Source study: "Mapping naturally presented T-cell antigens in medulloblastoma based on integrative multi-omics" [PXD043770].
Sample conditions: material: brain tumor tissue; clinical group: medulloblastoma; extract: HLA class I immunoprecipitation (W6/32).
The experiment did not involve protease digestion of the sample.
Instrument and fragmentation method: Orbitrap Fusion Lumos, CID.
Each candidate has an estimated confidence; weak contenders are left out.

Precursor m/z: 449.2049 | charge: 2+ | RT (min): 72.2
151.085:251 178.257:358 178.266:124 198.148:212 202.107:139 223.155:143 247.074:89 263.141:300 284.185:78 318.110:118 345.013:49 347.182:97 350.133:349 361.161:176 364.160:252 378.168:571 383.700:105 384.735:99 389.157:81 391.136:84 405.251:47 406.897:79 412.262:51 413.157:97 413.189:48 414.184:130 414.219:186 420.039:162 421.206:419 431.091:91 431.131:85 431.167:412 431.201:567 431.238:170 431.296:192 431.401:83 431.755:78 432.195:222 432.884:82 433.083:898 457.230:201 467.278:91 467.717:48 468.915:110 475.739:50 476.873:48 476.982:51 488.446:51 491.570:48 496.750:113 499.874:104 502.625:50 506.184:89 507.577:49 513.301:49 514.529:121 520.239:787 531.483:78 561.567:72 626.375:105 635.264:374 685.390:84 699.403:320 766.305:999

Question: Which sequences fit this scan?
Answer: AYDVADML
Certainty: 0.90

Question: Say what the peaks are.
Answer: 263.141 is y2+, 318.110 is int ADM, 350.133 is b3+, 378.168 is y3+, 520.239 is b5+, 635.264 is b6+, 766.305 is b7+

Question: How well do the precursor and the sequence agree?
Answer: By calculation the m/z is 449.2048, which means an error of +0.3 ppm.

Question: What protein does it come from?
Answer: Rho GTPase-activating protein 7 (DLC1, Q96QB1), residues 1143 to 1150.